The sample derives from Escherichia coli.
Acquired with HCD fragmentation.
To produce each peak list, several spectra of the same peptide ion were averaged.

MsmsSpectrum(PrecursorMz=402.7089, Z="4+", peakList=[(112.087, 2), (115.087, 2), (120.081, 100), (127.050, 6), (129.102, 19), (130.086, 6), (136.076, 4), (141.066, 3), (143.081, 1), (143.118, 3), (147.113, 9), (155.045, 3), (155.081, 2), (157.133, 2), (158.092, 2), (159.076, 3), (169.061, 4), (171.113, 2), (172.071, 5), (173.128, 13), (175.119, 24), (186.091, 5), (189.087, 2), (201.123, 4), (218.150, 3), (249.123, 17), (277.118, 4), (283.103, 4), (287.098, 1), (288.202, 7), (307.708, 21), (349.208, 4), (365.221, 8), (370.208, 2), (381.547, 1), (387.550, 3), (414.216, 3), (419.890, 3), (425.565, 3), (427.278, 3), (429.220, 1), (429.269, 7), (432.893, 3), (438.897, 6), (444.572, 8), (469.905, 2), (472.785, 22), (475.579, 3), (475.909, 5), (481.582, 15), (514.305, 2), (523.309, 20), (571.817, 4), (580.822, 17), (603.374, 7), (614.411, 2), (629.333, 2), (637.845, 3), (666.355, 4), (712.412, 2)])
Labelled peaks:
ion	m/z
y1 +R	175.119
y5	614.411
y5(2+)	307.708
y6(2+) +D	365.221
y7(2+) +K	429.269
y8(2+) +S	472.785
y9(2+) +T	523.309
y9(3+)	349.208
y10(2+) +D	580.822
y10(3+)	387.550
y11(2+) +N	637.845
y11(3+)	425.565
y12(2+) +G	666.355
y12(3+)	444.572
b2 +FE	277.118
y1-NH3	158.092
y3-NH3	427.278
y6-NH3	712.412
y9-H2O(2+)	514.305
y10-H2O(2+)	571.817
y11-NH3(2+)	629.333
a2	249.123
AV-CO internal	143.118
AV internal	171.113
GN internal	172.071
TS internal	189.087
GND internal	287.098
immonium R-NH3	112.087
immonium F	120.081
Top candidate: FEGNDTSKDAVLRR
Conf.: 99%
Mods: none | Elemental formula: C67H110N22O24 | Backbone bonds with an ion: 9 of 13 | Species: Escherichia coli